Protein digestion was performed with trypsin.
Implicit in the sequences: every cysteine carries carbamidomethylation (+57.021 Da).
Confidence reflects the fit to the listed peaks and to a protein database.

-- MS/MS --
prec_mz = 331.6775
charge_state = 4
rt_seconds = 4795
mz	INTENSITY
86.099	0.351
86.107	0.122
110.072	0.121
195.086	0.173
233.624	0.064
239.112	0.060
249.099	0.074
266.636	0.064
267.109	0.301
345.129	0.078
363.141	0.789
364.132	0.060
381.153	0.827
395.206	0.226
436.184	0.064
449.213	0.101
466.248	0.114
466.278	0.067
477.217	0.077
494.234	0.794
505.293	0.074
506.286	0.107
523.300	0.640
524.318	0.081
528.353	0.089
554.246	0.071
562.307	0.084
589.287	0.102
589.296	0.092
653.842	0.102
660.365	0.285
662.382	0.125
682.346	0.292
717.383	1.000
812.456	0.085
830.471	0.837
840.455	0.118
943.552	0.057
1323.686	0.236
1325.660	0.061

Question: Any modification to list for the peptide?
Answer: The answer is no.

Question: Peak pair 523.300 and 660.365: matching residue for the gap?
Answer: That is a gap of 137.065, so it matches histidine (H) (residue mass 137.059).

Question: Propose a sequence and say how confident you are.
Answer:
  HENIIGHGYRK	very high, 99%

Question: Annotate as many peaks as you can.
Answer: 466.278 -> y3; 523.300 -> y4; 660.365 -> y5; 717.383 -> y6; 830.471 -> y7; 943.552 -> y8; 267.109 -> b2; 381.153 -> b3; 494.234 -> b4; 589.296 -> b10++; 505.293 -> y4-H2O; 249.099 -> b2-H2O; 363.141 -> b3-H2O; 364.132 -> b3-NH3; 477.217 -> b4-NH3; 239.112 -> a2; 86.099 -> imm L/I; 110.072 -> imm H

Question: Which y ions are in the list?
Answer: y3, y4, y5, y6, y7 and y8.

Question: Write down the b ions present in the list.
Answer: b2, b3, b4 and b10.